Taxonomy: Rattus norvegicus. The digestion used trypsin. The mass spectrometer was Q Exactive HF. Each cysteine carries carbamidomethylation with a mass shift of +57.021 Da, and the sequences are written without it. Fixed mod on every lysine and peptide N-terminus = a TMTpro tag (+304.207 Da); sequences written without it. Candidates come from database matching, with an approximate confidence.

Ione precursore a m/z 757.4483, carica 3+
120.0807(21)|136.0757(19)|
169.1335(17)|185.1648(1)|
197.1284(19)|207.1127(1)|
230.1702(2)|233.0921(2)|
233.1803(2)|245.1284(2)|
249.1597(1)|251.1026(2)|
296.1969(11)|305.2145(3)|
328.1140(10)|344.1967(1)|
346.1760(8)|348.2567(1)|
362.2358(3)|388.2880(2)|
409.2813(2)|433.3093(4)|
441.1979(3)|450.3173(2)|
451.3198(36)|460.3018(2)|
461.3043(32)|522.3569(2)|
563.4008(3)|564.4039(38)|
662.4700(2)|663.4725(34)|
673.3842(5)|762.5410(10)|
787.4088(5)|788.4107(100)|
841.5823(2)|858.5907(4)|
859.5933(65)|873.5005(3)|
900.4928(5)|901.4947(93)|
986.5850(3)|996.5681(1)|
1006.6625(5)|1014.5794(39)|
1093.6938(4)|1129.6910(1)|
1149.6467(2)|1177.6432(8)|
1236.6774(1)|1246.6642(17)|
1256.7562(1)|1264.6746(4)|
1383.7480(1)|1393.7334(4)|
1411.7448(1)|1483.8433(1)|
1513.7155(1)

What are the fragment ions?
451.3198 is y1 +K; 564.4039 is y2 +I; 663.4725 is y3 +V; 762.5410 is y4 +V; 859.5933 is y5 +P; 1006.6625 is y6 +F; 1093.6938 is y7 +S; 1256.7562 is y8 +Y; 362.2358 is b1 +G; 461.3043 is b2 +V; 673.3842 is b4 +PD; 788.4107 is b5 +D; 901.4947 is b6 +L; 1014.5794 is b7 +L; 1177.6432 is b8 +Y; 1264.6746 is b9 +S; 1411.7448 is b10 +F; 996.5681 is b7-H2O; 1246.6642 is b9-H2O; 1393.7334 is b10-H2O; 433.3093 is a2; 873.5005 is a6; 986.5850 is a7; 1149.6467 is a8; 1236.6774 is a9; 1383.7480 is a10; 169.1335 is int VP-CO; 197.1284 is int VP; 233.0921 is int YS-H2O; 245.1284 is int FP; 251.1026 is int YS; 296.1969 is int PVV; 328.1140 is int PDD; 344.1967 is int FPV; 409.2813 is int PVVI; 441.1979 is int PDDL; 120.0807 is immonium F; 136.0757 is immonium Y; 305.2145 is tag ion

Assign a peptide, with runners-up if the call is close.
  GVPDDLLYSFPVVIK	99%

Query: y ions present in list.
y1, y2, y3, y4, y5, y6, y7 and y8.

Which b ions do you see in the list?
b1, b2, b4, b5, b6, b7, b8, b9 and b10.